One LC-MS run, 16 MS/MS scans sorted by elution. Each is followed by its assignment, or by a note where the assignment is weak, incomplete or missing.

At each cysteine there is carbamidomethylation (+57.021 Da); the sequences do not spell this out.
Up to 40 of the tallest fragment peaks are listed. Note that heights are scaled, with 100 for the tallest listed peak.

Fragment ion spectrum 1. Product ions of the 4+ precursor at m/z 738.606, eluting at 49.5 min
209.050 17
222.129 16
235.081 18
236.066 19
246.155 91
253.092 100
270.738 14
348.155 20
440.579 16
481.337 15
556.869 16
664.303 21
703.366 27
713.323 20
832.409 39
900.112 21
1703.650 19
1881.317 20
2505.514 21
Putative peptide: DHFEAILDHKKEEMGVTHETQLDAR via the M+2 peak [0.60]
Peaks accounted for: 246.16: y2 | 703.37: y6 | 832.41: y7 | 253.09: b2 | 713.32: b6 | 235.08: b2-H2O | 348.16: b6-H2O++

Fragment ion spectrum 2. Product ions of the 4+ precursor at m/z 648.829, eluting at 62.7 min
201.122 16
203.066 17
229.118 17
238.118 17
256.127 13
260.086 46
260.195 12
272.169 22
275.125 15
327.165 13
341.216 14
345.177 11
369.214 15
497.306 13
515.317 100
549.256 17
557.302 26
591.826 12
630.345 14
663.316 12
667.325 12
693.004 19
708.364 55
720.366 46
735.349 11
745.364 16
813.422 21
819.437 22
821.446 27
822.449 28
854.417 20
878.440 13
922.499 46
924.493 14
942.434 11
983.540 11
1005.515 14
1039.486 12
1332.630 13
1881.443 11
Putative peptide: LDLEHHPDRPDWLTHVDPGTIK via the M+1 peak [0.90]
Modified residues: none | Source protein: UPF0114 protein NITMOv2_0509 (NITMOv2_0509, A0A0K2G7P5)
Peaks accounted for: 260.20: y2 | 515.32: y5 | 630.35: y6 | 229.12: b2 | 745.36: b6 | 663.32: b11++ | 693.00: b17+++ | 497.31: y5-H2O | 854.42: b14-H2O++ | 201.12: a2 | 238.12: internal PGT-H2O | 256.13: internal PGT | 369.21: internal PGTI

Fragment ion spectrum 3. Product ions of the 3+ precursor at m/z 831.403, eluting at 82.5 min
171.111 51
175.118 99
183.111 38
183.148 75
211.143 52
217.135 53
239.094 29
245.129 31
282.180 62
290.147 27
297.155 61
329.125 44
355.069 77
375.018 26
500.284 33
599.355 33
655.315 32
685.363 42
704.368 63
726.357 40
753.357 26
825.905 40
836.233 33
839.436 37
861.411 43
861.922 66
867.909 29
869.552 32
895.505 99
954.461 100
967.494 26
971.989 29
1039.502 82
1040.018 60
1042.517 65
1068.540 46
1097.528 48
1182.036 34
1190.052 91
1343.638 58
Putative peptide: IGEDGLWAEDRW[+31.9898]HPLYYAIR [0.35]
Peaks accounted for: 175.12: y1 | 685.36: y5 | 895.51: y7 | 825.91: y12++ | 861.41: y13++ | 954.46: y14++ | 1039.50: y16++ | 1190.05: y19++ | 171.11: b2 | 753.36: b7-H2O

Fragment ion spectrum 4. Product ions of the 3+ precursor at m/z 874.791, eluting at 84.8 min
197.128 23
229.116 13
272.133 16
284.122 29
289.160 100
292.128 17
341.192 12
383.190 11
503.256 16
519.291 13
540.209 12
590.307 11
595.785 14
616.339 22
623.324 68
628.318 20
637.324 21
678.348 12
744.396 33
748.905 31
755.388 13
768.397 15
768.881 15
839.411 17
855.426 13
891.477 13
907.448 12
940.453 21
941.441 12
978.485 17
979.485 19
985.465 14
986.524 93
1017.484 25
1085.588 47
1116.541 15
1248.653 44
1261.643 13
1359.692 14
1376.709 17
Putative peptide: VPGEFKDETIKQYVIEQLVDNR via the M+2 peak [0.99]
Modified residues: none | Source protein: Putative Peptidyl-prolyl cis-trans isomerase D (NITMOv2_0866, A0A0K2G8J9)
Peaks accounted for: 289.16: y2 | 503.26: y4 | 616.34: y5 | 744.40: y6 | 986.52: y8 | 1085.59: y9 | 1248.65: y10 | 1376.71: y11 | 197.13: b2 | 383.19: b4 | 272.13: y2-NH3 | 855.43: y7-H2O | 1359.69: y11-NH3 | 985.47: b9-H2O | 678.35: b12-NH3++ | 284.12: internal PGE | 292.13: internal QY | 519.29: internal KQYV

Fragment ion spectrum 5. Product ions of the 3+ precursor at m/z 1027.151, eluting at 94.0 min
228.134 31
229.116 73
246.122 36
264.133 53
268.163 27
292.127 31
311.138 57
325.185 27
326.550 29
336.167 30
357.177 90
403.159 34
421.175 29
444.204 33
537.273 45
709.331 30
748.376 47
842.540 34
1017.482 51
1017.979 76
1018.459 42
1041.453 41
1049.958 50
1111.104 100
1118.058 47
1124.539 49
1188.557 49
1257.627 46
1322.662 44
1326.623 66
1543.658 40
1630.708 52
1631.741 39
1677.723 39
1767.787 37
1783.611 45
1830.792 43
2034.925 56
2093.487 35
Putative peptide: VEQYFLSIPAVHSTDAMSGM[+15.9949]NFVFNTR via the M+2 peak [0.55]
Peaks accounted for: 537.27: y4 | 1188.56: y10 | 1830.79: y16 | 229.12: b2 | 357.18: b3 | 1017.48: b19++ | 1124.54: y10-CH4SO | 1326.62: y12-CH4SO | 1017.98: b19++ isotope

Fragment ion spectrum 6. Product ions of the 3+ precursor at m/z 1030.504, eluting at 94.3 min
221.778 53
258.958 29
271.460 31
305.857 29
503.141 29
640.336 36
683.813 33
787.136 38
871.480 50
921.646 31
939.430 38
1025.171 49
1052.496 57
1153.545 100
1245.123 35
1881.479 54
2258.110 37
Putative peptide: RGIVVMNTPGGNTVTTAEHTLSMICAMAR via the M+1 peak [0.55]
Peaks accounted for: 939.43: y8 | 1052.50: y9 | 1153.55: y10 | 871.48: b8 | 640.34: b13-H2O++

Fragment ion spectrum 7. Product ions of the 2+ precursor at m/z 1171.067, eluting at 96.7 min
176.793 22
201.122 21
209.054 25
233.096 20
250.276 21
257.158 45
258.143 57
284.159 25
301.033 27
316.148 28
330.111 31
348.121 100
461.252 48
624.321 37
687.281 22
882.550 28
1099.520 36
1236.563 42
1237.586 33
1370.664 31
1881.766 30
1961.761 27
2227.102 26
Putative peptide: MTDLSTLTQLHEFAQYWQK via the M+1 peak [0.90]
Modified residues: none | Source protein: Peptide deformylase (def, A0A0K2GCZ5)
Peaks accounted for: 461.25: y3 | 624.32: y4 | 1099.52: y8 | 1236.56: y9 | 233.10: b2 | 348.12: b3 | 1370.66: b12 | 258.14: y2-NH3 | 330.11: b3-H2O | 201.12: internal LS | 316.15: internal DLS

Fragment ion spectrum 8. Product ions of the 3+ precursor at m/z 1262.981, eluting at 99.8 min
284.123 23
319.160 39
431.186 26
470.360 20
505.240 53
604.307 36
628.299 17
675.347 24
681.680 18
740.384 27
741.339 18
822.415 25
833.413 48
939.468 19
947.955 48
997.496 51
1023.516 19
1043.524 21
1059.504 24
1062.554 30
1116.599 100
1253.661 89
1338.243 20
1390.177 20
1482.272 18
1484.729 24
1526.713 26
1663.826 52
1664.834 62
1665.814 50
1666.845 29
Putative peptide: VVFSRPLTTDHPEADTQVKPGEFINIAFAVWDGK via the M+2 peak [0.85]
Modified residues: none | Source protein: Putative nitrite oxidoreductase, membrane subunit (NITMOv2_0740, A0A0K2G877)
Peaks accounted for: 319.16: y3 | 505.24: y4 | 604.31: y5 | 675.35: y6 | 822.42: y7 | 1663.83: y15 | 1116.60: b10 | 1253.66: b11 | 740.38: b13++ | 1665.81: b15 | 833.41: b15++ | 947.96: b17++ | 997.50: b18++ | 1482.27: b27++ | 1484.73: y27-H2O++ | 939.47: b17-NH3++ | 284.12: internal PGE | 1664.83: y15 isotope

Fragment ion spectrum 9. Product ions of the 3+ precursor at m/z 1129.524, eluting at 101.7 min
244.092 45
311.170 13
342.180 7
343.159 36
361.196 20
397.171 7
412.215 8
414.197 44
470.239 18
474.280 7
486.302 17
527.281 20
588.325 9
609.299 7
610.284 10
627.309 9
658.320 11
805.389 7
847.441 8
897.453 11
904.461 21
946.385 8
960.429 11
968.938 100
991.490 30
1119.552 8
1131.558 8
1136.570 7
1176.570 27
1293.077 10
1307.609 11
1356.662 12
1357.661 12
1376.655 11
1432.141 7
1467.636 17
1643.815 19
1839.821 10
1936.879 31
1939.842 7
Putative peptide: DQVAIMFP[+15.9949]VNTSGAPPFQCMGQSGGTTNIWR via the M+3 peak [0.85]; DQVAIM[+15.9949]FPVNTSGAPPFQCMGQSGGTTNIWR via the M+3 peak [0.10]
Same sequence; the site is what is uncertain.
Modified residues: oxidation on P8 | Source protein: Putative Nitrite oxidoreductase, membrane subunit (NITMOv2_3624, A0A0K2GGE5)
Peaks accounted for, assuming the first: 361.20: y2 | 474.28: y3 | 588.33: y4 | 847.44: y7 | 904.46: y8 | 991.49: y9 | 1119.55: y10 | 1176.57: y11 | 1307.61: y12 | 1467.64: y13 | 1839.82: y16 | 1936.88: y17 | 968.94: y17++ | 244.09: b2 | 343.16: b3 | 414.20: b4 | 527.28: b5 | 658.32: b6 | 805.39: b7 | 1131.56: b10 | 1376.66: b13 | 960.43: y17-NH3++ | 397.17: b4-NH3 | 342.18: internal PPF | 470.24: internal PPFQ

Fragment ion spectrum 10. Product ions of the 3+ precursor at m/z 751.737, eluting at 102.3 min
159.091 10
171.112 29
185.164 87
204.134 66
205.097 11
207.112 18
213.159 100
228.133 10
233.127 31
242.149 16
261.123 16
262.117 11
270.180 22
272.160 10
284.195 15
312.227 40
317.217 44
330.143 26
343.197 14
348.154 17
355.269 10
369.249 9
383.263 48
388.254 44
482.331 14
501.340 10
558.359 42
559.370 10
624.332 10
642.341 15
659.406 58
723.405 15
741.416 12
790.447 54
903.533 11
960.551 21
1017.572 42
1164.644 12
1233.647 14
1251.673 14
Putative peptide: IVVAVDGSPYSFGGLMTGLALGK via the M+1 peak [0.99]
Modified residues: none | Source protein: Putative Universal stress protein UspA (Modular protein) (NITMOv2_0498, A0A0K2G7V8)
Peaks accounted for: 204.13: y2 | 317.22: y3 | 388.25: y4 | 501.34: y5 | 558.36: y6 | 659.41: y7 | 790.45: y8 | 903.53: y9 | 960.55: y10 | 1017.57: y11 | 1164.64: y12 | 1251.67: y13 | 213.16: b2 | 312.23: b3 | 383.26: b4 | 482.33: b5 | 741.42: b8 | 723.41: b8-H2O | 185.16: a2 | 355.27: a4 | 171.11: internal VA | 205.10: internal FG | 228.13: internal GGL | 233.13: internal PY-CO | 242.15: internal GLA | 261.12: internal PY | 262.12: internal FGG | 270.18: internal VVA | 272.16: internal TGL | 330.14: internal SPY-H2O | 343.20: internal TGLA | 348.15: internal SPY | 369.25: internal VVAV

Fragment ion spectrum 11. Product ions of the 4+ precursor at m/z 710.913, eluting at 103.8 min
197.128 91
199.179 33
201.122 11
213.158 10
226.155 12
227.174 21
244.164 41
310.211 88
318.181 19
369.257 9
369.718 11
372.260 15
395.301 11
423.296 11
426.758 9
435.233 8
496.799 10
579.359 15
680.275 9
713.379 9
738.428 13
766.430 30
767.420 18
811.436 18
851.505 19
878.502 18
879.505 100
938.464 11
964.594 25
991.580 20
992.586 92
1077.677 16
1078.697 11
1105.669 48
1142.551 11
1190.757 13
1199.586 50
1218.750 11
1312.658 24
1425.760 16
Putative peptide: VLRYAYLILLPVLIGGFSYNAMKPK via the M+1 peak [0.99]
Modified residues: none | Source protein: Putative monohem cytochrome c (NITMOv2_3641, A0A0K2GGE8)
Peaks accounted for: 244.16: y2 | 372.26: y3 | 938.46: y8 | 1142.55: y10 | 1199.59: y11 | 1312.66: y12 | 1425.76: y13 | 713.38: y13++ | 811.44: y15++ | 213.16: b2 | 369.26: b3 | 766.43: b6 | 879.51: b7 | 992.59: b8 | 496.80: b8++ | 1105.67: b9 | 1218.75: b10 | 226.16: y2-H2O | 738.43: a6 | 851.51: a7 | 964.59: a8 | 1077.68: a9 | 1190.76: a10 | 197.13: internal PV | 199.18: internal LI-CO | 227.17: internal LI | 310.21: internal LPV | 423.30: internal LLPV

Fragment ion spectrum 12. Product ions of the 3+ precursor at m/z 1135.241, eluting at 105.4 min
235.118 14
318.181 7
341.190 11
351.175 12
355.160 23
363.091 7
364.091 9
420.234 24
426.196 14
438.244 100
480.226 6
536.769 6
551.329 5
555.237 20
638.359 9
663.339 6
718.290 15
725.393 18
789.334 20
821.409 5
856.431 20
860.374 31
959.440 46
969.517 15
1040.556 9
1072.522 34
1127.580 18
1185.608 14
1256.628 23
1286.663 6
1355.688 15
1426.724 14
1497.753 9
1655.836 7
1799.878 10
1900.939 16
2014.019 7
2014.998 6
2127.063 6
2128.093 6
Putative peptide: AFVPGAEAEYAAVLITGSGTAAVESALMSSIPHGK via the M+1 peak [0.99]
Modified residues: none | Source protein: 2-aminoethylphosphonate--pyruvate transaminase (phnW, A0A0K2G858)
Peaks accounted for: 341.19: y3 | 438.24: y4 | 551.33: y5 | 638.36: y6 | 725.39: y7 | 856.43: y8 | 969.52: y9 | 1040.56: y10 | 1127.58: y11 | 1256.63: y12 | 1355.69: y13 | 1426.72: y14 | 1497.75: y15 | 1655.84: y17 | 1799.88: y19 | 1900.94: y20 | 2014.02: y21 | 318.18: b3 | 420.23: y4-H2O | 235.12: internal PH | 355.16: internal PGAE | 426.20: internal PGAEA | 555.24: internal PGAEAE

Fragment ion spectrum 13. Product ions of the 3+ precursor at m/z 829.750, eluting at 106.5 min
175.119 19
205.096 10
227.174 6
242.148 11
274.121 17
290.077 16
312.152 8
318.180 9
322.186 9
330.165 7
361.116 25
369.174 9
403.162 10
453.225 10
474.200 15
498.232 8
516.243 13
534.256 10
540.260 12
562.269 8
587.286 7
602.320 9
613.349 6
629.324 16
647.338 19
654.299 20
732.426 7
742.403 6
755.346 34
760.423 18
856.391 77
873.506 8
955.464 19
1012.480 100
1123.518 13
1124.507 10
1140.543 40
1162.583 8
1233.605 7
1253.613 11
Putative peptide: FGLTDLILCEALQGVTTNSMFR via the M+1 peak [0.99]
Modified residues: only the fixed ones | Source protein: Ribonuclease VapC (vapC, A0A0K2GGQ0)
Peaks accounted for: 175.12: y1 | 322.19: y2 | 453.23: y3 | 540.26: y4 | 654.30: y5 | 755.35: y6 | 856.39: y7 | 955.46: y8 | 1012.48: y9 | 1140.54: y10 | 1253.61: y11 | 205.10: b2 | 318.18: b3 | 534.26: b5 | 647.34: b6 | 760.42: b7 | 873.51: b8 | 1162.58: b10 | 1233.61: b11 | 369.17: y6-H2O++ | 498.23: y9-NH3++ | 1123.52: y10-NH3 | 562.27: y10-NH3++ | 516.24: b5-H2O | 629.32: b6-H2O | 742.40: b7-H2O | 732.43: a7 | 227.17: internal LI | 242.15: internal LQ | 274.12: internal LC | 290.08: internal CE | 312.15: internal LTD-H2O | 330.17: internal LTD | 361.12: internal CEA | 403.16: internal LCE | 474.20: internal LCEA

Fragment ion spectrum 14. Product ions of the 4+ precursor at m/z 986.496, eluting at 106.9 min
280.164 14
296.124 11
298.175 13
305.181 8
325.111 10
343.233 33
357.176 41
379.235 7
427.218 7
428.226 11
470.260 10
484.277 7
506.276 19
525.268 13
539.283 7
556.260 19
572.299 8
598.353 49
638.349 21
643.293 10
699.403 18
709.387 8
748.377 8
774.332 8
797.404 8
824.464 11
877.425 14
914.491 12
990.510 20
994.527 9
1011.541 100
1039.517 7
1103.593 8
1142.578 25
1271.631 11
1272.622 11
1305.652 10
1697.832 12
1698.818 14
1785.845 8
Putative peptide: NEILSVIAFLQ[+0.9840]QMSGEPISVSPSELEMPSQTPSAPVK via the M+1 peak [0.30]; NEILSVIAFLQQ[+0.9840]MSGEPISVSPSELEMPSQTPSAPVK via the M+1 peak [0.30]; NEILSVIAFLQQMSGEPISVSPSELEMPSQTPSAPVK via the M+2 peak [0.25]
A deamidated peptide is hard to tell from a heavier isotope of the unmodified one.
Source protein: Putative Cytochrome c (NITMOv2_0738, A0A0K2G8I9)
Peaks accounted for, assuming the first: 343.23: y3 | 598.35: y6 | 699.40: y7 | 914.49: y9 | 1011.54: y10 | 506.28: y10++ | 1142.58: y11 | 1271.63: y12 | 1697.83: y16 | 357.18: b3 | 470.26: b4 | 484.28: y5-NH3 | 994.53: y10-NH3 | 748.38: y14-H2O++ | 539.28: b5-H2O | 638.35: b6-H2O | 280.16: internal PIS-H2O | 298.18: internal PIS | 427.22: internal EPIS | 556.26: internal PSELE

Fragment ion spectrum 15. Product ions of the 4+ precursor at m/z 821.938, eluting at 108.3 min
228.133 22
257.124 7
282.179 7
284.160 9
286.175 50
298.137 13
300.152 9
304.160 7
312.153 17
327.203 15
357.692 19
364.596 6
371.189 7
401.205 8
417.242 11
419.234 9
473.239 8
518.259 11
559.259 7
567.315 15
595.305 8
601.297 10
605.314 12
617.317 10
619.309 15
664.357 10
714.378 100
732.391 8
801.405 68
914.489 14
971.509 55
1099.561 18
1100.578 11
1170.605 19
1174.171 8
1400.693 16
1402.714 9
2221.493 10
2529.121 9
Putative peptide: TIAIDAFPDVTTVLVQVVTEAQGLSPAEIER via the M+2 peak [0.85]; TIAIDAFPDVTTVLVQ[+0.9840]VVTEAQGLSPAEIER via the M+1 peak [0.05]
A deamidated peptide is hard to tell from a heavier isotope of the unmodified one.
Modified residues: none | Source protein: Cation efflux system protein CzcA (czcA, A0A0K2GDU9)
Peaks accounted for, assuming the first: 304.16: y2 | 417.24: y3 | 617.32: y5 | 714.38: y6 | 357.69: y6++ | 801.41: y7 | 401.21: y7++ | 914.49: y8 | 971.51: y9 | 1099.56: y10 | 1170.61: y11 | 1400.69: y13 | 286.18: b3 | 732.39: b7 | 567.32: b6-H2O | 228.13: internal VQ | 257.12: internal AQG | 298.14: internal PAE | 300.15: internal AID | 312.15: internal PDV | 327.20: internal VQV | 371.19: internal AIDA

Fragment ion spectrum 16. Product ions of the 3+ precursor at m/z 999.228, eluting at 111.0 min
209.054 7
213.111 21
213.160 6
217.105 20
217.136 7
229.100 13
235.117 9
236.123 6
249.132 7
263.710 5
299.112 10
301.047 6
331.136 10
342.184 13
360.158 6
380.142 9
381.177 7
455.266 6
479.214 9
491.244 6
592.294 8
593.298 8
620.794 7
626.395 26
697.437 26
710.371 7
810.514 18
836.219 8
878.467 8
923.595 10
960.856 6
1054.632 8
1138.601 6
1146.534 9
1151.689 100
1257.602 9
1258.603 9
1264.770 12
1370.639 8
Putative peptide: VLTDYPAPDPTSLVFLLPMLLAPAILGR via the M+2 peak [0.90]
Modified residues: none | Source protein: Uncharacterized protein (NITMOv2_0732, A0A0K2G884)
Peaks accounted for: 626.40: y6 | 697.44: y7 | 810.51: y8 | 923.60: y9 | 1054.63: y10 | 1151.69: y11 | 1264.77: y12 | 213.16: b2 | 592.29: b5 | 1257.60: b12 | 229.10: internal PM | 342.18: internal LPM | 380.14: internal TDY | 381.18: internal PAPD | 455.27: internal LLPM | 593.30: b5 isotope | 1258.60: b12 isotope

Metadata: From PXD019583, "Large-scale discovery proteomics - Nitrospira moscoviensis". Sample origin: Nitrospira moscoviensis. Protease: trypsin. Which instrument? Q Exactive.